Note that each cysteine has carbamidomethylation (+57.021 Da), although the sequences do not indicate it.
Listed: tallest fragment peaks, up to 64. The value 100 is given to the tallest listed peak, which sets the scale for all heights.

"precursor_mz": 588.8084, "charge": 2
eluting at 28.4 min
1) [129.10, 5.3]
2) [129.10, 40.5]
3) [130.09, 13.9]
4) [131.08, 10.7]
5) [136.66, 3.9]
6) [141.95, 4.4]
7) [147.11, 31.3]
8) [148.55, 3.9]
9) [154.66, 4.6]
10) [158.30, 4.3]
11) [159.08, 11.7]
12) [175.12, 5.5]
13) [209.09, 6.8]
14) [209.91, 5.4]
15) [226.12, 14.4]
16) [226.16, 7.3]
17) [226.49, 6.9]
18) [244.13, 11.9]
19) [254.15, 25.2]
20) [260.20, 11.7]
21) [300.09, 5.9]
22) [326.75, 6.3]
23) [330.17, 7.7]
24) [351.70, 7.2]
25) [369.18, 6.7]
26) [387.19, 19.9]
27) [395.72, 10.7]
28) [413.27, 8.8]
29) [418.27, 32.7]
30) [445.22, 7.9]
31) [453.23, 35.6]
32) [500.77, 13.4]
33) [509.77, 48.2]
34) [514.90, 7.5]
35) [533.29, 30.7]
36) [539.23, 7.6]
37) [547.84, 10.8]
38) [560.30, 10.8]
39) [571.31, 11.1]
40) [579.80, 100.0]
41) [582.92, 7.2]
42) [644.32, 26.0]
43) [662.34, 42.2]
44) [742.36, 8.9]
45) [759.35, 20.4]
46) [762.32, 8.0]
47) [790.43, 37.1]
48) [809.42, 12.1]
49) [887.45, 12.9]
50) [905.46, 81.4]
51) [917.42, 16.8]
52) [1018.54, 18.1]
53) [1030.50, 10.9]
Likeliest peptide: GTIDKEN[+0.9840]GTIK
P(correct): 99%
Close rivals: none
Backbone bonds with an ion: 9 of 10
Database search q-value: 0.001
Residues whose order the peaks leave open: G8-T9
Peak labels: y1-H2O = 129.10; y1-NH3 = 130.09; a2 = 131.08; y1 = 147.11; b2 = 159.08; int. DK = 244.13; b3-H2O = 254.15; y2 = 260.20; int. TID = 330.17; b4-H2O = 369.18; b4 = 387.19; y7^2 = 395.72; y4 = 418.27; y8^2 = 453.23; y9-H2O^2 = 500.77; y9^2 = 509.77; y5 = 533.29; y10^2 = 560.30; precursor-H2O^2 = 579.80; b6 = 644.32; y6 = 662.34; b7 = 759.35; y7 = 790.43; y8-H2O = 887.45; y8 = 905.46; b9 = 917.42; y9 = 1018.54; b10 = 1030.50

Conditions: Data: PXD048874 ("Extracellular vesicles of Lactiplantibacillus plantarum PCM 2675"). Sample details: organism: Lactiplantibacillus plantarum; strain: PCM 2675; material: extracellular vesicles; medium: MRS agar. Protease: trypsin. The instrument in this experiment was Q Exactive HF.